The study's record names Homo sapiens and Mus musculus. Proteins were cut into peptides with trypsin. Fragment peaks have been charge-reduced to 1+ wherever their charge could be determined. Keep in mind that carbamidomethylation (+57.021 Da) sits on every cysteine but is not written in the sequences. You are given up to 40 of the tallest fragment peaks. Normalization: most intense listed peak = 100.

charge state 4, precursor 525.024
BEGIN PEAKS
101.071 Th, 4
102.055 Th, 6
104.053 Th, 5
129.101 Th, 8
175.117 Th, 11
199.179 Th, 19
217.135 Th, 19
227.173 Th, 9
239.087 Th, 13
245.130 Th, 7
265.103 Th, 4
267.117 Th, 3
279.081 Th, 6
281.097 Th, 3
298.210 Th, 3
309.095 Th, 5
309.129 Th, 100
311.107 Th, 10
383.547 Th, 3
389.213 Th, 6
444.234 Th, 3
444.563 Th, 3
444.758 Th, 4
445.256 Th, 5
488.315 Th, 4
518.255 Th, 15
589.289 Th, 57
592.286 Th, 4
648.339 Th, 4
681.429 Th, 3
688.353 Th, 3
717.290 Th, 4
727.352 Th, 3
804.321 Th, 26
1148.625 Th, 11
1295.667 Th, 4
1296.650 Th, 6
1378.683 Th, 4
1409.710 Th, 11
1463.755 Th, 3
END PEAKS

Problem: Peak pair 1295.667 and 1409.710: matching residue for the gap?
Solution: The difference is 114.043, which corresponds to asparagine (N), residue mass 114.043.

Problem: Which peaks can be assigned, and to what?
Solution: 175.117 is y1, 389.213 is y3, 518.255 is y4, 589.289 is y5, 688.353 is y6, 227.173 is b2, 298.210 is b3, 1148.625 is b11, 383.547 is b11^3, 1295.667 is b12, 648.339 is b12^2, 1409.710 is b13, 199.179 is a2, 101.071 is Q immonium, 102.055 is E immonium, 104.053 is M immonium

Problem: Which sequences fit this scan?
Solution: IIAAKDHASIQM(ox)NVAEVDR - firm

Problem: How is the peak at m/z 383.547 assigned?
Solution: The signal at m/z 383.547 corresponds to b11^3, namely the first 11 residues (IIAAKDHASIQ), charge 3+.

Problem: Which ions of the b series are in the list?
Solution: b2, b3, b11, b12 and b13.